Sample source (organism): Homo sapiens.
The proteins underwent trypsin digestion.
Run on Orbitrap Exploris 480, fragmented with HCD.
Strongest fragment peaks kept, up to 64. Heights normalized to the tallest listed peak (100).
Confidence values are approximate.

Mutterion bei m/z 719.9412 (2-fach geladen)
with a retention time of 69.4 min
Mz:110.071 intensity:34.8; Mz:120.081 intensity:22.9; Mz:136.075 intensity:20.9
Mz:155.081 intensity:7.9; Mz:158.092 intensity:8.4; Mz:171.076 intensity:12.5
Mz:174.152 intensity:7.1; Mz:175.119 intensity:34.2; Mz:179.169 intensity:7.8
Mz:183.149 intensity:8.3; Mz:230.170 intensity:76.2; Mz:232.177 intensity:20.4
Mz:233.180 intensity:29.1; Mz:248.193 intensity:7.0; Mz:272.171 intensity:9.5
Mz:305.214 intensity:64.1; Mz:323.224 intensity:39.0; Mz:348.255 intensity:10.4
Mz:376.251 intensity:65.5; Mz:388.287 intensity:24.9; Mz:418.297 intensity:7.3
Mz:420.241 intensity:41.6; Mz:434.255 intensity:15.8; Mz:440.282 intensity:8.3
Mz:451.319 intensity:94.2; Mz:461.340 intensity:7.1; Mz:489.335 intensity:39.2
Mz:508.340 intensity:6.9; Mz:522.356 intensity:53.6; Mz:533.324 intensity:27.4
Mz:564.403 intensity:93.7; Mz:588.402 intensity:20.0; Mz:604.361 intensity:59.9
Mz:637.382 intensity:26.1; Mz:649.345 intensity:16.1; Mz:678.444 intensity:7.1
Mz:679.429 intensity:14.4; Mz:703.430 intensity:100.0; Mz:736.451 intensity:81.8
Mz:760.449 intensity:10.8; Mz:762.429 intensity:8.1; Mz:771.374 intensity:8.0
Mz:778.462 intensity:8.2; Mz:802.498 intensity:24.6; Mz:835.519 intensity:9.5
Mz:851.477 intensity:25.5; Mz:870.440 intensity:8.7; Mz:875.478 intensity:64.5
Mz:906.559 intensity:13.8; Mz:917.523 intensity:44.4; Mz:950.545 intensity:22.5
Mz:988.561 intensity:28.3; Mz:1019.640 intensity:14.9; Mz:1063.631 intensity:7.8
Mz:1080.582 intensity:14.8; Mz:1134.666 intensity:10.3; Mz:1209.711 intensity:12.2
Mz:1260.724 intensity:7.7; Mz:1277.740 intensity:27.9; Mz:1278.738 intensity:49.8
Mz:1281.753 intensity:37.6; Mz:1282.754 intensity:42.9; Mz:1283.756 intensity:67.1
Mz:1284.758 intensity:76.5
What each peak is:
451.32  y1 +K(tmtpro)
522.36  y2 +A
637.38  y3 +D
736.45  y4 +V
835.52  y5 +V
906.56  y6 +A
1019.64  y7 +L
420.24  b1 +(tmtpro)-D
533.32  b2 +L
604.36  b3 +A
703.43  b4 +V
802.50  b5 +V
917.52  b6 +D
988.56  b7 +A
305.21  tag ion
Possible sequences:
* (tmtpro)-DLAVVDAK(tmtpro) (very high, 99%)
Modified residues: a TMTpro tag on the N-terminus and a TMTpro tag on K8
Theoretical neutral mass: 1437.8688 Da
Mass error: -0.7 ppm
Intensity explained: 36%
Bond coverage: 7 of 7
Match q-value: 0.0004
Protein match: Exocyst complex component 1 (EXOC1, Q9NV70)
Organism: Homo sapiens
Precursor neutral mass: 1437.868 Da